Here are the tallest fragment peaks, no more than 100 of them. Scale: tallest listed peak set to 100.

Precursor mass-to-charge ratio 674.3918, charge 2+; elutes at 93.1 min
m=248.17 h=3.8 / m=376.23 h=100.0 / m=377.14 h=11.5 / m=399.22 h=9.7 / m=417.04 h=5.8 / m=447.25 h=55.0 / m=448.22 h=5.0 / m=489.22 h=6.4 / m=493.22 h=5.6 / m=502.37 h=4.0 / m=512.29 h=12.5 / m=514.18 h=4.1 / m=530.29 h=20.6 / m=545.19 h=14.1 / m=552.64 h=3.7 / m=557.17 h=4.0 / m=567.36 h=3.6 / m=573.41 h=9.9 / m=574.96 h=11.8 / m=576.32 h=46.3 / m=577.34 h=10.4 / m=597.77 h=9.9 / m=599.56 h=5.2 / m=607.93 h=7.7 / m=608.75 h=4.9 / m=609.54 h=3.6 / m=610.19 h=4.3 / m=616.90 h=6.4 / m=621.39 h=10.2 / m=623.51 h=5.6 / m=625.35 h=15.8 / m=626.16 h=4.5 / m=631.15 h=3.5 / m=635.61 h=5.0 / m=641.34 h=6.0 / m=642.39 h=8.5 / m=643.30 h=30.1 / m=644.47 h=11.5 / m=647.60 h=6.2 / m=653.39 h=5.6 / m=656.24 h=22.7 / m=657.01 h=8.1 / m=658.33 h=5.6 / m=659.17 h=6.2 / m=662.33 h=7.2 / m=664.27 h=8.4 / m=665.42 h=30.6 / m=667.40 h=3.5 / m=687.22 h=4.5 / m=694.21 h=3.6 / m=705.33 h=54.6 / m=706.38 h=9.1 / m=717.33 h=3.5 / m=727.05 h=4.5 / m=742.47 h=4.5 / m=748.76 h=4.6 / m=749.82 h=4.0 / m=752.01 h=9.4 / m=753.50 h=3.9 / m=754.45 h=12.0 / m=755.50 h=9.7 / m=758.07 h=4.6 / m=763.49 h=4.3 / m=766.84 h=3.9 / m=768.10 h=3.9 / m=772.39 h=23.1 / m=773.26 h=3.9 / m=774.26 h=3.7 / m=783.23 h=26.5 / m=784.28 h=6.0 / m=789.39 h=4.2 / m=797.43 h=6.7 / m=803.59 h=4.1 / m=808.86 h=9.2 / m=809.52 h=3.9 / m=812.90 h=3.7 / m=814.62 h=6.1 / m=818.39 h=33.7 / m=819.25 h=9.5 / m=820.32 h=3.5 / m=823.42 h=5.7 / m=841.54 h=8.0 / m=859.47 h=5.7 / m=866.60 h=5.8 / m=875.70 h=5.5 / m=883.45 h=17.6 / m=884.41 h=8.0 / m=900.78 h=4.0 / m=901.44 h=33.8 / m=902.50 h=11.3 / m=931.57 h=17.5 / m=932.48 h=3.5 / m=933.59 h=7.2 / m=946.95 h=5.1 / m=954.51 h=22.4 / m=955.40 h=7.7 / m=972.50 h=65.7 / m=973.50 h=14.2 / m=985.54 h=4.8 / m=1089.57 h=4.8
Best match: AMTILLEEAK[TMT6plex]
Probability correct: 0.99
Close rivals: nothing close
Chemical formula: C57[13C]4H107N12[15N]O18S; Calculated monoisotopic mass: 1346.7682 Da; Mass error: +0.6 ppm; Intensity explained: 63%; Bond coverage: 7 of 9; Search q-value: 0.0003; Protein: Double-stranded RNA-specific adenosine deaminase (ADAR, P55265); Precursor neutral mass: 1346.769 Da; Order not fixed by the main ion series: A1-M2, T3-I4
Annotated peaks: 376.23 = y(1); 972.50 = b(9); 447.25 = y(2); 705.33 = y(4); 576.32 = y(3); 901.44 = b(8); 818.39 = y(5); 665.42 = precursor-H2O++; 643.30 = b(6); 772.39 = b(7); 954.51 = b(9)-H2O; 530.29 = b(5); 883.45 = b(8)-H2O; 931.57 = y(6); 625.35 = b(6)-H2O; 973.50 = b(9) M+1; 512.29 = b(5)-H2O; 754.45 = b(7)-H2O; 644.47 = b(6) M+1; 377.14 = y(1) M+1; 902.50 = b(8) M+1; 577.34 = y(3) M+1; 573.41 = y(8)++; 399.22 = b(4)-H2O; 819.25 = y(5) M+1; 706.38 = y(4) M+1; 884.41 = b(8)-H2O M+1; 955.40 = b(9)-H2O M+1; 448.22 = y(2) M+1; 626.16 = b(6)-H2O M+1; 773.26 = b(7) M+1; 932.48 = y(6) M+1

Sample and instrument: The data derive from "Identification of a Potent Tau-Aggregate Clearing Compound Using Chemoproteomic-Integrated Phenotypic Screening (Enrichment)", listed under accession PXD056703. Origin (species): Homo sapiens. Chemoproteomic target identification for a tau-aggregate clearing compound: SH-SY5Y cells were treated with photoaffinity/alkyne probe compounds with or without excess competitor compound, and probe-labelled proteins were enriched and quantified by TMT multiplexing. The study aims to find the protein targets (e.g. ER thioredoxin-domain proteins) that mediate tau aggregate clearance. The sample: strain: SH-SY5Y; material: cell lysate; extract: streptavidin enrichment of probe-labelled proteins. The digest was prepared with trypsin. The measurements used Orbitrap Fusion Lumos as the mass spectrometer and CID for fragmentation. Fragment masses are of low resolution, good to about 0.5 m/z.